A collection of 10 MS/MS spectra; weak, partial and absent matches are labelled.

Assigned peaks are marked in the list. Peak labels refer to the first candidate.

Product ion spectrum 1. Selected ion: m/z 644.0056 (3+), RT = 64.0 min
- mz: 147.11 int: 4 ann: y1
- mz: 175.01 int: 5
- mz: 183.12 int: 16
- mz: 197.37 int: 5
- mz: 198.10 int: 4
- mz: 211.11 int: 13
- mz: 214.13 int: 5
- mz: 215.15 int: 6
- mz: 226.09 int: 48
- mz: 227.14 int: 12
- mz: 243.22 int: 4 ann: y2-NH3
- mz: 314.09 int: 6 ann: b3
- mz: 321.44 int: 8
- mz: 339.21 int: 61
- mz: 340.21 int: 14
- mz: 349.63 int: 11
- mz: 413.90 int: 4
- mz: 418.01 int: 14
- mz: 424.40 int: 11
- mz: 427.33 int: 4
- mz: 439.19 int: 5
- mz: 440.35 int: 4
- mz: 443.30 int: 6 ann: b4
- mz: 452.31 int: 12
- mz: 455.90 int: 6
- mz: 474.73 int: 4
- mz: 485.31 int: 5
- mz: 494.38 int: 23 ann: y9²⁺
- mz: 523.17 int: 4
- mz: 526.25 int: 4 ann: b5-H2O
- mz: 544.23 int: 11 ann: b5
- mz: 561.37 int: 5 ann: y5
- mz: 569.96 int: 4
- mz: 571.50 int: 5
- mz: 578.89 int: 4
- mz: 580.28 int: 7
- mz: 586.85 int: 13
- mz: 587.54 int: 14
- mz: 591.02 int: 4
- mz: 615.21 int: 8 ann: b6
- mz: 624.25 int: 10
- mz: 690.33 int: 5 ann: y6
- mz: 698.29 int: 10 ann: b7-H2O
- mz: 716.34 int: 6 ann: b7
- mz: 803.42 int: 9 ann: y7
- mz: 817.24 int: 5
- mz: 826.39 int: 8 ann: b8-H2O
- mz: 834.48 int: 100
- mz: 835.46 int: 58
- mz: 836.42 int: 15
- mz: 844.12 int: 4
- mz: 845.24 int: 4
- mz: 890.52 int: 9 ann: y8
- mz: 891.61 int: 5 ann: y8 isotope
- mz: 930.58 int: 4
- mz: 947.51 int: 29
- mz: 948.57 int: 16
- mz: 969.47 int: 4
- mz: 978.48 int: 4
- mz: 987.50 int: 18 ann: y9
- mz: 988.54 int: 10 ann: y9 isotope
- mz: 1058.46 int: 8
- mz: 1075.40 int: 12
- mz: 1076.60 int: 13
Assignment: SPEETATQVPSLESLTLK
Estimated confidence: 0.99
Next best: -
Chemical formula: C83H140N20O32; Calculated mass: 1928.9943 Da; Precursor mass error: +0.4 ppm; Share of listed intensity explained: 20%; Cleavages seen: 11 of 17; Protein match: Chromodomain-helicase-DNA-binding protein 8 (CHD8, Q9HCK8); Organism: Homo sapiens; Measured neutral mass: 1928.995 Da

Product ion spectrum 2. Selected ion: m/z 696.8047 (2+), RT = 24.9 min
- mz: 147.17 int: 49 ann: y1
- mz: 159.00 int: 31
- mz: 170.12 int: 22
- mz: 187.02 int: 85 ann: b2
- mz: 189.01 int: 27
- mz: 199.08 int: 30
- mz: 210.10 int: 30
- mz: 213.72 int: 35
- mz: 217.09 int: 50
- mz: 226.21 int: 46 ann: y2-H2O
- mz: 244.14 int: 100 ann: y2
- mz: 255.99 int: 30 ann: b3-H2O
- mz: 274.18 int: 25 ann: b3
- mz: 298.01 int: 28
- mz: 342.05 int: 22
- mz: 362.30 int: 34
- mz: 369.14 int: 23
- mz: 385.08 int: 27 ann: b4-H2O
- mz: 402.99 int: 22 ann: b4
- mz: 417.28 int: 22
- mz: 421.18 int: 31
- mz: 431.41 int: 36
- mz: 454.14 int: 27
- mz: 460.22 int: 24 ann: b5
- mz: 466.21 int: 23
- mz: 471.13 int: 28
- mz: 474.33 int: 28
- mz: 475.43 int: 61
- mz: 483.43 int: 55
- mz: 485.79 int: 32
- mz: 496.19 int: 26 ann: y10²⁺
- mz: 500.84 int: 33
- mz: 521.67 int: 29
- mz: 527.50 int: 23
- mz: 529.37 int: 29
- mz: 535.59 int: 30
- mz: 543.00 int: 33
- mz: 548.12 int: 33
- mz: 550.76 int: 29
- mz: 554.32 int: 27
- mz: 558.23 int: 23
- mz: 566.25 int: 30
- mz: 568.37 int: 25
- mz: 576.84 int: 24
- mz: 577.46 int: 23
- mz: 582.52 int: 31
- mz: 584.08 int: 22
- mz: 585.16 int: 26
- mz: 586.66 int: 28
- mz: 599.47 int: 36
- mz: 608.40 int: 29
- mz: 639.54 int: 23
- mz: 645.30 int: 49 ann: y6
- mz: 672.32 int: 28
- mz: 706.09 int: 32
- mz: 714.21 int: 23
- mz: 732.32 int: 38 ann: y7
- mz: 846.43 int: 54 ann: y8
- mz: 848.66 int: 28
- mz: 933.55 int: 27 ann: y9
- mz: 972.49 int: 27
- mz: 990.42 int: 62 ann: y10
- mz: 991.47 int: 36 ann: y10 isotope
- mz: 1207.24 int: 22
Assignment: ADSEGSNSGGTWPK
Estimated confidence: 0.99
Next best: -
Chemical formula: C57H85N17O24; Calculated mass: 1391.5953 Da; Precursor mass error: -0.4 ppm; Share of listed intensity explained: 33%; Cleavages seen: 9 of 13; Protein match: Disks large homolog 5 (DLG5, Q8TDM6); Organism: Homo sapiens; Measured neutral mass: 1391.595 Da

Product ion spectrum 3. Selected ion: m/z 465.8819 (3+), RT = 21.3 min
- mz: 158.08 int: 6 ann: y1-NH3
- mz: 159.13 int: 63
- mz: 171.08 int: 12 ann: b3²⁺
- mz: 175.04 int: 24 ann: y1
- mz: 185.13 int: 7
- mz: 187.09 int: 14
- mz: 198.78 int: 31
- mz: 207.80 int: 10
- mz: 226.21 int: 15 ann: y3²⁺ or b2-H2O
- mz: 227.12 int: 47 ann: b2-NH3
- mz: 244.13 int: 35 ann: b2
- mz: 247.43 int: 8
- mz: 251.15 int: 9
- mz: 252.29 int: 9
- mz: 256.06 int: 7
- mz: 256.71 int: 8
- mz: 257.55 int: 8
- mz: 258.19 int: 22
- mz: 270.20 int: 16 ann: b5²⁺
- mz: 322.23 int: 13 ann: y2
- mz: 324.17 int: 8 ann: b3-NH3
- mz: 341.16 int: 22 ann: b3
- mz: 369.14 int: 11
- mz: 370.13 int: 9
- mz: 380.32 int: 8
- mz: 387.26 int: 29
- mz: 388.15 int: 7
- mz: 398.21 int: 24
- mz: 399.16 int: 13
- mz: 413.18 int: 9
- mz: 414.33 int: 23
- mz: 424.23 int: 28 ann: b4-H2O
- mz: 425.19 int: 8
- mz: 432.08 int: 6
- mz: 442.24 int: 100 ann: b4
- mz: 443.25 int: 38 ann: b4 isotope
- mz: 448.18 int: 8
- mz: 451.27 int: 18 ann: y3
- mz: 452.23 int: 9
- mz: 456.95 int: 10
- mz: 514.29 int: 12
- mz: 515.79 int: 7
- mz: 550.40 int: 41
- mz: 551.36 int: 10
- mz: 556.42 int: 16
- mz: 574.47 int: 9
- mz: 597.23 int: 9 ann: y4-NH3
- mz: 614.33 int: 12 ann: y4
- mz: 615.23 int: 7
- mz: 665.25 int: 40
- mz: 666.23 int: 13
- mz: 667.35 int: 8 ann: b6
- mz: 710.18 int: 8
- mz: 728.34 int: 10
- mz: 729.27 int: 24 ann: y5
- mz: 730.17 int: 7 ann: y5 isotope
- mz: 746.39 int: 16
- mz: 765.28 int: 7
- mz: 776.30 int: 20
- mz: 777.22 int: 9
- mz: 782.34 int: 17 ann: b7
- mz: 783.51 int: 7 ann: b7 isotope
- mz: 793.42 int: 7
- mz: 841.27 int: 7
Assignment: SRPTPQDYEM(+15.99)R
Estimated confidence: 0.99
Next best: -
Chemical formula: C57H90N18O21S; Calculated mass: 1394.6249 Da; Precursor mass error: -0.7 ppm; Share of listed intensity explained: 43%; Cleavages seen: 9 of 10; Protein match: Chromodomain-helicase-DNA-binding protein 8 (CHD8, Q9HCK8); Organism: Homo sapiens; Measured neutral mass: 1394.624 Da

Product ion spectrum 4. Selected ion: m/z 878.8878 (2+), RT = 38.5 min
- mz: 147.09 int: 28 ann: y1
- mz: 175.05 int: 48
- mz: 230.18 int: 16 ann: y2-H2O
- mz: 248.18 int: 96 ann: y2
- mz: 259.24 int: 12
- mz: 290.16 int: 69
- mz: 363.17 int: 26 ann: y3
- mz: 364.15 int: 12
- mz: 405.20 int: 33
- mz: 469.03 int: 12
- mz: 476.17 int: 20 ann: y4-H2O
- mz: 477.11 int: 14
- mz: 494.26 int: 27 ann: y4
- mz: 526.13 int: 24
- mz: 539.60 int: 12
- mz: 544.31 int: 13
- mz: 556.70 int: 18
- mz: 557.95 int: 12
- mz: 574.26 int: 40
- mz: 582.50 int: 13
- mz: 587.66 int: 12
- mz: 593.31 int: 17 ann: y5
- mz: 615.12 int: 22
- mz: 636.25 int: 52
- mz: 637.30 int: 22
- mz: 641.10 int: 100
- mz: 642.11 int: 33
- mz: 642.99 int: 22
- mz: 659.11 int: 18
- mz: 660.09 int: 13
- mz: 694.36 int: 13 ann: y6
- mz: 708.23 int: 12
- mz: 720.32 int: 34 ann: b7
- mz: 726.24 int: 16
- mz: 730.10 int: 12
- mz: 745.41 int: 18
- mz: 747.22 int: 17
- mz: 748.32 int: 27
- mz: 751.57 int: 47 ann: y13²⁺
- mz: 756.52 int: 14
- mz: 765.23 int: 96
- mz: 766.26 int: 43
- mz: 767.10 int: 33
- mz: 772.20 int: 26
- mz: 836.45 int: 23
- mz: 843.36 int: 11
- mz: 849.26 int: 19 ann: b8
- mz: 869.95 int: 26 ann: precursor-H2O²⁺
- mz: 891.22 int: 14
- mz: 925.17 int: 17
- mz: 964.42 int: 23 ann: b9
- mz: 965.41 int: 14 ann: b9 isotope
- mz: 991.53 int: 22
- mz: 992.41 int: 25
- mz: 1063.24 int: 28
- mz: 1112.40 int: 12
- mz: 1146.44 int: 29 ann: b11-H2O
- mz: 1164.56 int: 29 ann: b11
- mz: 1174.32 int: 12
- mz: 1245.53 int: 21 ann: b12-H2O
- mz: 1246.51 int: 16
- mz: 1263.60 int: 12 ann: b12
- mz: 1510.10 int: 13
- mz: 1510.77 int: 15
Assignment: (-17.03)-QGSPTEHEDVTVMDTK
Estimated confidence: 0.99
Next best: -
Chemical formula: C72H113N19O30S; Calculated mass: 1755.7621 Da; Precursor mass error: -0.6 ppm; Share of listed intensity explained: 30%; Cleavages seen: 10 of 15; Protein match: Inositol 1,4,5-trisphosphate-gated calcium channel ITPR2 (ITPR2, Q14571); Organism: Homo sapiens; Measured neutral mass: 1755.761 Da

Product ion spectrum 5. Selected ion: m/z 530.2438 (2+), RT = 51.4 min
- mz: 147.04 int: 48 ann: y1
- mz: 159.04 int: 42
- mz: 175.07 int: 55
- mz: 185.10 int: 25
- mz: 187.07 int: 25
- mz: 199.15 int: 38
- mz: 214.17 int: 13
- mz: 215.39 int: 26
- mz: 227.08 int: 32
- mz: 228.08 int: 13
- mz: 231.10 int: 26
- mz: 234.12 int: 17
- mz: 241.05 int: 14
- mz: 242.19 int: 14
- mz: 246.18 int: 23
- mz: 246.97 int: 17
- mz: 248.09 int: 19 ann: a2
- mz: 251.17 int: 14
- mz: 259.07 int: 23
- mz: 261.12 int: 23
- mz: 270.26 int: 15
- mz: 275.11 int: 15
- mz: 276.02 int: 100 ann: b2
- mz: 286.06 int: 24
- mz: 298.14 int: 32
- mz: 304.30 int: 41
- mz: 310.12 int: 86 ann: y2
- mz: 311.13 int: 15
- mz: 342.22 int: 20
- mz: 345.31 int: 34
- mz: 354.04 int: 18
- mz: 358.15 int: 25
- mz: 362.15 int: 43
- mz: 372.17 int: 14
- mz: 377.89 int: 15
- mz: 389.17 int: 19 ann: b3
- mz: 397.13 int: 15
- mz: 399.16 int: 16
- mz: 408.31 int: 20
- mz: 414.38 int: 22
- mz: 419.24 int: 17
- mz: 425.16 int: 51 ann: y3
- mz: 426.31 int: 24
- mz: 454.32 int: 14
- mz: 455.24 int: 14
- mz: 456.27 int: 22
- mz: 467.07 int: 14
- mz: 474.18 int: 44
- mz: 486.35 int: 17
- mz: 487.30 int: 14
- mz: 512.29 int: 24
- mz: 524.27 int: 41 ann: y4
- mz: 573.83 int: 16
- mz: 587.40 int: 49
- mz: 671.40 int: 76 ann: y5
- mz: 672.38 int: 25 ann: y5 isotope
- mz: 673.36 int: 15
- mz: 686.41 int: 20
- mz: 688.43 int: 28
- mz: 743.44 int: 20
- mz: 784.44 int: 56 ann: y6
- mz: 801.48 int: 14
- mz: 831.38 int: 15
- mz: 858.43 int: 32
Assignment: DC(+57.02)LFVDYK
Estimated confidence: 0.99
Next best: -
Chemical formula: C48H70N10O15S; Calculated mass: 1058.4743 Da; Precursor mass error: -1.2 ppm; Share of listed intensity explained: 30%; Cleavages seen: 6 of 7; Protein match: Disks large homolog 5 (DLG5, Q8TDM6); Organism: Homo sapiens; Measured neutral mass: 1058.473 Da

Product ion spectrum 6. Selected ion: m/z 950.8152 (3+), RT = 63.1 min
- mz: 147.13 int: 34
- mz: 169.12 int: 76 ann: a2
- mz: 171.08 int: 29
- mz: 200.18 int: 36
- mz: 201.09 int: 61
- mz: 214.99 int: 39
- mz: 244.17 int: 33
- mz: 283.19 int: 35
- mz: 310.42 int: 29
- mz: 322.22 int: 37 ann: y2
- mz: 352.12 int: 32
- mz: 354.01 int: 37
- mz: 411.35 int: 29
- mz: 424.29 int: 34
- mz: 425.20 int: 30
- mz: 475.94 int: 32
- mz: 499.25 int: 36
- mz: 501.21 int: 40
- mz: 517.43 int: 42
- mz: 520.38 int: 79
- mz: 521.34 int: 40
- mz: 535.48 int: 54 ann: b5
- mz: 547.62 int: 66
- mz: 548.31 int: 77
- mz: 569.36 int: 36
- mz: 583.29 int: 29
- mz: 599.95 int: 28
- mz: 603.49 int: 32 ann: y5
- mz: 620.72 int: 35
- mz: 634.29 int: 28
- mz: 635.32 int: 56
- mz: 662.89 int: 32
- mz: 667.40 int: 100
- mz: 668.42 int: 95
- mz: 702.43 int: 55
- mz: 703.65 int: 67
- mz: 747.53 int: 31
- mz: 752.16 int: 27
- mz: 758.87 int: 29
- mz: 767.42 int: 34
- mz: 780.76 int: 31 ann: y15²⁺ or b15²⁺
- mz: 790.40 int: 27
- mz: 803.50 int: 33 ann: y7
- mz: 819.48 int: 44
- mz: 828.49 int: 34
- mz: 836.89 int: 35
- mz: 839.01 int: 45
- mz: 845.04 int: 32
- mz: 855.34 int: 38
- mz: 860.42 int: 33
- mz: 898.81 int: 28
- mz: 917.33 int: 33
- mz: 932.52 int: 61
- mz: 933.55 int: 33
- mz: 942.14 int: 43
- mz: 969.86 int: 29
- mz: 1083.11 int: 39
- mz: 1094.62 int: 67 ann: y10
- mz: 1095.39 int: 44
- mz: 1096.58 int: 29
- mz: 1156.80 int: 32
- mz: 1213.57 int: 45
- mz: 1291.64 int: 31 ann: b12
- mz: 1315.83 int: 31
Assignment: VPPLQPM(+15.99)GPTC(+57.02)PTPAPVPPPEAPSPFR
Estimated confidence: 0.90
Next best: -
Chemical formula: C130H200N32O36S2; Calculated mass: 2849.4244 Da; Precursor mass error: -0.2 ppm; Share of listed intensity explained: 14%; Cleavages seen: 6 of 26; Protein match: Proline-, glutamic acid- and leucine-rich protein 1 (PELP1, Q8IZL8); Organism: Homo sapiens; Measured neutral mass: 2849.424 Da

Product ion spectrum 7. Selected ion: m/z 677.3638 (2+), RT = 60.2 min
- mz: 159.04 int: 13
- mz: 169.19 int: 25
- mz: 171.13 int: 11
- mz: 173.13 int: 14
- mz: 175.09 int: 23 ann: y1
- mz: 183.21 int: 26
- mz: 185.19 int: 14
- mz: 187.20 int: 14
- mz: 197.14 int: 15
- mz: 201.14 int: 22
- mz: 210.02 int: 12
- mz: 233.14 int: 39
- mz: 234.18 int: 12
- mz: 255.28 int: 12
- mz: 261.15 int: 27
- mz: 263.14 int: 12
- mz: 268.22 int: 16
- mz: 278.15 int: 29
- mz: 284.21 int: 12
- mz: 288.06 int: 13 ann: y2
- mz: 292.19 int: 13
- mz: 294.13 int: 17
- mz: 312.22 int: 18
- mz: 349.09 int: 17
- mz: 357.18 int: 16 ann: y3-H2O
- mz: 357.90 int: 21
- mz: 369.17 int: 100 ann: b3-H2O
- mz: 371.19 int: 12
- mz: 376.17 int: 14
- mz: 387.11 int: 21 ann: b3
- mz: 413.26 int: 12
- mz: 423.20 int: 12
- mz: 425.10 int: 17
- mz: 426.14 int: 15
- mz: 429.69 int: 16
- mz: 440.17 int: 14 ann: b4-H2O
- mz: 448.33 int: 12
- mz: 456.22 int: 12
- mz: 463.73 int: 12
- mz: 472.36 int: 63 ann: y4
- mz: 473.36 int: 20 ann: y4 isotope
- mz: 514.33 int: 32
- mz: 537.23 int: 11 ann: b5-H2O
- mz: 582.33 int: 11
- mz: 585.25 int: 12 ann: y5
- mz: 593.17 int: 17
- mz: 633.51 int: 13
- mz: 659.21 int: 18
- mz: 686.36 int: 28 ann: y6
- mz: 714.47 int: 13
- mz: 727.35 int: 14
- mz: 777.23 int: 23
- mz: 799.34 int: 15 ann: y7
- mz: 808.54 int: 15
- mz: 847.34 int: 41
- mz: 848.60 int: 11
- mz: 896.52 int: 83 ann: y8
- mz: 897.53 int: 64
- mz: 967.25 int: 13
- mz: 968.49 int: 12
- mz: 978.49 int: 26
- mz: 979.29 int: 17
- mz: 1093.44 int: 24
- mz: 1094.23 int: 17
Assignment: EPC(+57.02)APLTIPSIR
Estimated confidence: 0.99
Next best: -
Chemical formula: C59H100N16O18S; Calculated mass: 1352.7122 Da; Precursor mass error: +0.6 ppm; Share of listed intensity explained: 31%; Cleavages seen: 8 of 11; Protein match: Protein ITPRID2 (ITPRID2, P28290); Organism: Homo sapiens; Measured neutral mass: 1352.713 Da

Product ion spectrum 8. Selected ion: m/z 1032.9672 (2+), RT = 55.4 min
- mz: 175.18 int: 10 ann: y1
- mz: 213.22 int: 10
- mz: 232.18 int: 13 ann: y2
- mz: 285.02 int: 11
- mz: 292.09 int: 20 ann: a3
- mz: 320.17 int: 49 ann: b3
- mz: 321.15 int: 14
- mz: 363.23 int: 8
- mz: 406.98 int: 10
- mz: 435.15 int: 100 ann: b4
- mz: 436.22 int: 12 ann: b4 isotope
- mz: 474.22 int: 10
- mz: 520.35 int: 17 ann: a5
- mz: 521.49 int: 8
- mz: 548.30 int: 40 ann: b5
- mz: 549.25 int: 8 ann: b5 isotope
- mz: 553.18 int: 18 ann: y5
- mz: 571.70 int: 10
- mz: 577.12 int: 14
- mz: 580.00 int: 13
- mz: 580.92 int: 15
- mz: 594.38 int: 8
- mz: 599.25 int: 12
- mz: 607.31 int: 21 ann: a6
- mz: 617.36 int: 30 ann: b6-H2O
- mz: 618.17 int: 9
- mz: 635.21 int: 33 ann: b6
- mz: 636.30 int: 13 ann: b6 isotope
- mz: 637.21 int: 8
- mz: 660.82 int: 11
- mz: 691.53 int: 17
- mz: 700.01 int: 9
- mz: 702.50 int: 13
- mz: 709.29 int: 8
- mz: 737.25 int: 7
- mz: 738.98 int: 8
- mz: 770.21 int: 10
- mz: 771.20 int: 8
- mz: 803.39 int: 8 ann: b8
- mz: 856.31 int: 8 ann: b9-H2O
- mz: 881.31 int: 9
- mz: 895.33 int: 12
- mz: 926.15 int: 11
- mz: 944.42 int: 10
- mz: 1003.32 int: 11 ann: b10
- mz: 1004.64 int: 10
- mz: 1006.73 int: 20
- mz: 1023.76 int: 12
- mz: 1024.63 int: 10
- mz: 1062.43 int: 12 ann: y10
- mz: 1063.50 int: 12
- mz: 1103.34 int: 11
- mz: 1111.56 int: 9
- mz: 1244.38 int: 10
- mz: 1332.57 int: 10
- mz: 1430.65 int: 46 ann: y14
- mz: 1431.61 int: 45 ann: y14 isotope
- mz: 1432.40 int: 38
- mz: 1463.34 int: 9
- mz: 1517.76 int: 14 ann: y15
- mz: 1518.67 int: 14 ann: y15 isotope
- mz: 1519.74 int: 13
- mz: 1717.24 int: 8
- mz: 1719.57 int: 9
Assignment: (-17.03)-QAHDLSPAAESSSTFSFSGR
Estimated confidence: 0.99
Next best: -
Chemical formula: C88H129N25O33; Calculated mass: 2063.9185 Da; Precursor mass error: +0.7 ppm; Share of listed intensity explained: 53%; Cleavages seen: 9 of 19; Protein match: Supervillin (SVIL, O95425); Organism: Homo sapiens; Measured neutral mass: 2063.920 Da

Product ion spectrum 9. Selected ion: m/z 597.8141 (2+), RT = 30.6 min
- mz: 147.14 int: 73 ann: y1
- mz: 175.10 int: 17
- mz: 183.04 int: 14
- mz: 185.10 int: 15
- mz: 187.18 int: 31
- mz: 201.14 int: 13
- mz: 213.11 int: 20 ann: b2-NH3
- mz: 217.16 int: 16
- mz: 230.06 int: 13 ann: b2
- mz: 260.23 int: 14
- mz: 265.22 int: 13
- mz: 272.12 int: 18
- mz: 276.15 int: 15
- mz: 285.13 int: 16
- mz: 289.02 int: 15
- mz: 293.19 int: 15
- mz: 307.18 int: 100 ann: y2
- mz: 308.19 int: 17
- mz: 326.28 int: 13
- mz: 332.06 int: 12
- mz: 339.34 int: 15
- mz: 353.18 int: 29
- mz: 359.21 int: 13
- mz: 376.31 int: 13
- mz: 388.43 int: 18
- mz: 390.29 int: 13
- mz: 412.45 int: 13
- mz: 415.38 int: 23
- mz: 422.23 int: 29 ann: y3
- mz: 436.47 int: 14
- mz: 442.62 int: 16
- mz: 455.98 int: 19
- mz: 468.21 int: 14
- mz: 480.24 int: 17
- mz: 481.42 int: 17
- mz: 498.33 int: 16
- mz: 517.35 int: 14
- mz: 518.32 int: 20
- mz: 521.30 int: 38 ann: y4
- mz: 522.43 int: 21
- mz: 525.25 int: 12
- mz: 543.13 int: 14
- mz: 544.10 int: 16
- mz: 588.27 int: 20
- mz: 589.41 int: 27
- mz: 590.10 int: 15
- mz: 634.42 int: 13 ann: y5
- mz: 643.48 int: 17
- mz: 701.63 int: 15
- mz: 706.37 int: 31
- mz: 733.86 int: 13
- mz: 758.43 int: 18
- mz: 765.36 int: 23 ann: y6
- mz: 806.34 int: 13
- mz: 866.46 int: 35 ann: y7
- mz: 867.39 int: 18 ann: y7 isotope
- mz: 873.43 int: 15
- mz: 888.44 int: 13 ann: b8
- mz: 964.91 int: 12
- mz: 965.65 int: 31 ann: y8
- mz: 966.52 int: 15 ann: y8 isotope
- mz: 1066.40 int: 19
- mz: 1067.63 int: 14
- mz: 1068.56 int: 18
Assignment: KTVTMIVDC(+57.02)K
Estimated confidence: 0.99
Next best: -
Chemical formula: C50H91N13O16S2; Calculated mass: 1193.6148 Da; Precursor mass error: -1.0 ppm; Share of listed intensity explained: 33%; Cleavages seen: 8 of 9; Protein match: Collagen alpha-1(XI) chain (COL11A1, P12107); Organism: Homo sapiens; Measured neutral mass: 1193.614 Da

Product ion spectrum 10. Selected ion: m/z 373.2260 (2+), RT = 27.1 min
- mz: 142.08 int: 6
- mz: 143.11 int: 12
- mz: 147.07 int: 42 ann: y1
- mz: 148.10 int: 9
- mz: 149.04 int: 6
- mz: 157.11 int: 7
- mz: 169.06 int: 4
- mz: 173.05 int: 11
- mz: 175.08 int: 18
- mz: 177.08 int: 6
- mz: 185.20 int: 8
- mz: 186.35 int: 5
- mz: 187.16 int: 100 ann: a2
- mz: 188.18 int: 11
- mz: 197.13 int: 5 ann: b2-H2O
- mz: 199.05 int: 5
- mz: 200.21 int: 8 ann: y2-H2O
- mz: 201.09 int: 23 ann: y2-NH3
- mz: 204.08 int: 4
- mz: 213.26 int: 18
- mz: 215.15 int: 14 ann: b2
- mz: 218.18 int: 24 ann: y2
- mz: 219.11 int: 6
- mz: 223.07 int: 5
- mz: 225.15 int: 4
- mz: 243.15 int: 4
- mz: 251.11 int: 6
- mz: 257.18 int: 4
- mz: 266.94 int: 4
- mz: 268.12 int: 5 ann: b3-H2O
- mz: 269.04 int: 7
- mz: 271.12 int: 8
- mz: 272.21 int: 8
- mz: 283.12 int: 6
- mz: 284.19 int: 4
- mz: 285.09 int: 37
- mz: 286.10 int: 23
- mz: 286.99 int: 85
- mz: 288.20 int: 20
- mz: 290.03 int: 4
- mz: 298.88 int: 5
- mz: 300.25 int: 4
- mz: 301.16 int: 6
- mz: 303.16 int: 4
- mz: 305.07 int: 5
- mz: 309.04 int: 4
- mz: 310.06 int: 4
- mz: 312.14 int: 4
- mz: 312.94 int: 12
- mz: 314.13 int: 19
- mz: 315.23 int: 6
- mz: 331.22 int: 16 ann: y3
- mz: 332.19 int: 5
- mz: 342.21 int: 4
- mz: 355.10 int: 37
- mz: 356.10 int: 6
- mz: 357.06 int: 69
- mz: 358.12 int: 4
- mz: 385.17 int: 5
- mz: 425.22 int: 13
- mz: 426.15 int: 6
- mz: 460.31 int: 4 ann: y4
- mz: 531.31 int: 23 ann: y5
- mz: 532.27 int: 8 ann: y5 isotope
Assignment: TLAEIAK
Estimated confidence: 0.80
Next best: -
Measured neutral mass: 744.437 Da

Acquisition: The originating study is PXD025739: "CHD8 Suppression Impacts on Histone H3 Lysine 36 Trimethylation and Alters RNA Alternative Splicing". Taxon: Homo sapiens. Sample conditions: strain: iPSC-derived neural progenitor line GM8330-8; material: nuclear fraction; treatment: CHD8 immunoprecipitation (antibody NB100-60418, C-terminal); extract: co-immunoprecipitate, in-gel trypsin digest. Enzyme: trypsin. Peptides were fragmented with HCD and the spectra were recorded on Orbitrap Fusion. Low-resolution MS/MS; allow 0.5 m/z on fragment masses.